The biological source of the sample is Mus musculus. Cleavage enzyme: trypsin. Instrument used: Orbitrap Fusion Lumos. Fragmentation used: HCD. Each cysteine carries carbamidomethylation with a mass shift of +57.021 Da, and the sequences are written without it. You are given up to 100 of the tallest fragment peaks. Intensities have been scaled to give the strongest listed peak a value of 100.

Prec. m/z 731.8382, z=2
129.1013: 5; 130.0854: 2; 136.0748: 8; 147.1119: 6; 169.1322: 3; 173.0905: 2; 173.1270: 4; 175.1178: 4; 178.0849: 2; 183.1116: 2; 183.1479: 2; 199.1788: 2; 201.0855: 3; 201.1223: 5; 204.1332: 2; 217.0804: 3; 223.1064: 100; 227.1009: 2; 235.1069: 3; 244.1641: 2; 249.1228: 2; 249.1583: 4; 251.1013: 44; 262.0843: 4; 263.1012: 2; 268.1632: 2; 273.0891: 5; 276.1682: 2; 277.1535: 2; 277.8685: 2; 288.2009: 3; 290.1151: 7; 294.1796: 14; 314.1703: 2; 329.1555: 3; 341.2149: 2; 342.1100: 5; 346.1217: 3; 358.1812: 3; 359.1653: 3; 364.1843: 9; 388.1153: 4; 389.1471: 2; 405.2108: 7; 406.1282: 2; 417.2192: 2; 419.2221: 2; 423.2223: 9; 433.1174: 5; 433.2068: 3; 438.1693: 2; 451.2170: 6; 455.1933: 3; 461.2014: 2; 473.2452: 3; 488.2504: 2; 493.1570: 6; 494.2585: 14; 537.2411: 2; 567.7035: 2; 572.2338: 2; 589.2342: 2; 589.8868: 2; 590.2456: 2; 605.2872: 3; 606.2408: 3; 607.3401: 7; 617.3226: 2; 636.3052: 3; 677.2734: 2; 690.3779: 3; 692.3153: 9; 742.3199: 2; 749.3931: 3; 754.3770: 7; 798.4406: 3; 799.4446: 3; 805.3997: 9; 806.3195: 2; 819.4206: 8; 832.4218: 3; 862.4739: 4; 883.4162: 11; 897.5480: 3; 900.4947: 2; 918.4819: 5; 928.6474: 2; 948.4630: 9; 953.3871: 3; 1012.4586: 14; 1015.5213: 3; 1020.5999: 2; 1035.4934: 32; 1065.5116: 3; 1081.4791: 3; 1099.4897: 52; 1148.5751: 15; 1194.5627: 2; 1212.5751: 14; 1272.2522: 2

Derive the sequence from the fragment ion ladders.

The precursor's neutral mass is 1461.662 Da, given m/z 731.8382 and charge 2+.

Series: y; read from: C-terminus; start: water plus a proton (19.018):
y1 147.1119: +128.0941 = K
y2 294.1796: +147.0677 = F
y3 423.2223: +129.0427 = E
y4 494.2585: +71.0362 = A
y5 607.3401: +113.0816 = L/I
y6 754.3770: +147.0369 = M(+15.99)
y7 883.4162: +129.0392 = E
y8 1012.4586: +129.0424 = E
y9 1099.4897: +87.0311 = S
y10 1212.5751: +113.0854 = L/I
Intact peptide (MH+) less the final y ion: 250.09 = perhaps S + Y (order unknown)

Starting from a proton (1.007), the b series reads from the N-terminus:
b2 251.1013: +250.0940 = perhaps S + Y (order unknown)
b3 364.1843: +113.0830 = L/I
b4 451.2170: +87.0327 = S

Sequence with mass gaps: [250.0940 Da]LSEEM(ox)LAEFK. Leu and Ile weigh the same, so both are written L.

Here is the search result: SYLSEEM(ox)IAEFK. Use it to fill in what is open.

SY accounts for the 250.0940 gap (calc. 250.095).
Calculated mass 1461.670 Da; observed 1461.662 Da.

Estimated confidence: firm
Interpreted peaks: y1-H2O at 129.10, y1-NH3 at 130.09, imm. Y at 136.07, y1 at 147.11, AE-CO internal at 173.09, LS-CO internal at 173.13, LS-H2O internal at 183.11, AE internal at 201.09, LS internal at 201.12, SE internal at 217.08, a2 at 223.11, b2 at 251.10, y2-H2O at 276.17, y2-NH3 at 277.15, y2 at 294.18, IAE internal at 314.17, SEE internal at 346.12, b3 at 364.18, EEM(ox)-H2O internal at 388.12, y3-H2O at 405.21, EEM(ox) internal at 406.13, y3 at 423.22, b4-H2O at 433.21, b4 at 451.22, EM(ox)IA internal at 461.20, SEEM(ox) internal at 493.16, y4 at 494.26, y5 at 607.34, y6-CH4SO at 690.38, y6 at 754.38, y7-CH4SO at 819.42, y7 at 883.42, y8-CH4SO at 948.46, y8 at 1012.46, y9-CH4SO at 1035.49, y9-H2O at 1081.48, y9 at 1099.49, y10-CH4SO at 1148.58, y10-H2O at 1194.56, y10 at 1212.58